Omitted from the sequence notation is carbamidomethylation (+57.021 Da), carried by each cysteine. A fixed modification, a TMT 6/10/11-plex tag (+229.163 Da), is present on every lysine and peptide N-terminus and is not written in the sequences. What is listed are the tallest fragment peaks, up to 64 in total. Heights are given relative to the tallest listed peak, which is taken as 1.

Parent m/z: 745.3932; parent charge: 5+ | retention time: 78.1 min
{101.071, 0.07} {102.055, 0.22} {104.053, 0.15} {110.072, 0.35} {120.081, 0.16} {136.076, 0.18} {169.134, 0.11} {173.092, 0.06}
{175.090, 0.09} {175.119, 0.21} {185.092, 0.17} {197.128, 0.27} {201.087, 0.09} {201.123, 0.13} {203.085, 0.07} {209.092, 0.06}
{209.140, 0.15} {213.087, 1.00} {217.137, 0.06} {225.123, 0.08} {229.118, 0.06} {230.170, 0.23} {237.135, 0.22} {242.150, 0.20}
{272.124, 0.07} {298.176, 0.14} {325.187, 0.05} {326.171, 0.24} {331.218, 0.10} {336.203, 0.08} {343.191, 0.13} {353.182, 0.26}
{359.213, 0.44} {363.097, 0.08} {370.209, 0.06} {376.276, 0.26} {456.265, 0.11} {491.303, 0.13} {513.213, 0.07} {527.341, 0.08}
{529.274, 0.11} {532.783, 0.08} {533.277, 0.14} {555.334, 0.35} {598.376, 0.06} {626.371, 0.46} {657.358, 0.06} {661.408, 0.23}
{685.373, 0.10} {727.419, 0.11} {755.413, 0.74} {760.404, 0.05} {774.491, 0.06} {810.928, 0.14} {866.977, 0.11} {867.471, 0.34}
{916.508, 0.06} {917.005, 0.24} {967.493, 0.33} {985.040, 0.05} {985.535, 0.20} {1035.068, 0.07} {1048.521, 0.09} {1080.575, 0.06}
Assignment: EPVAEPDIMATN[Deamidated]GVVHVITNVLQPPAN[Deamidated]RPQER [confident, 99%]
Mods: deamidation on N12 and deamidation on N27; Molecular formula: C159[13C]4H265N44[15N]O52S; Precursor error: -0.1 ppm; Intensity explained: 80%; Bonds covered: 17 of 31; Source protein: Transforming growth factor-beta-induced protein ig-h3 (TGFBI, Q15582); Residues: 611-642; Organism: Homo sapiens; Neutral mass: 3721.930 Da
Explained peaks: {"imm Q": 101.071, "imm E": 102.055, "imm M": 104.053, "imm H": 110.072, "int PV-CO": 169.134, "int AT": 173.092, "int MA-CO": 175.090, "y1": 175.119, "int PD-CO": 185.092, "int PV": 197.128, "int AE": 201.087, "int DI-CO": 201.123, "int MA": 203.085, "int VH-CO": 209.140, "int PD": 213.087, "int DI": 229.118, "intact tag": 230.170, "int VH": 237.135, "int LQ": 242.150, "int N[Deamidated]GV": 272.124, "int PDI": 326.171, "a1": 331.218, "int VVH": 336.203, "y5^2+": 343.191, "b1": 359.213, "b2": 456.265, "a3": 527.341, "y4": 529.274, "y9^2+": 533.277, "b3": 555.334, "a4": 598.376, "b4": 626.371, "y17^3+": 657.358, "y5": 685.373, "a5": 727.419, "b5": 755.413, "y13^2+": 760.404, "y14^2+": 810.928, "y15^2+": 867.471, "y16^2+": 917.005, "b7": 967.493, "y17^2+": 985.535, "y18^2+": 1035.068, "y9-NH3": 1048.521, "b8": 1080.575}

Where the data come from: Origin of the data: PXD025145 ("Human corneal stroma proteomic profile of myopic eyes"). Sample source (organism): Homo sapiens. Conditions of this sample: run type: fraction series; material: corneal stroma tissue (surgical lenticule); clinical group: myopia; tmt channels: low myopia (3 pools) and high myopia (3 pools); fraction: fraction 5. Cleaved with trypsin. The measurements used Q Exactive as the mass spectrometer and HCD for fragmentation.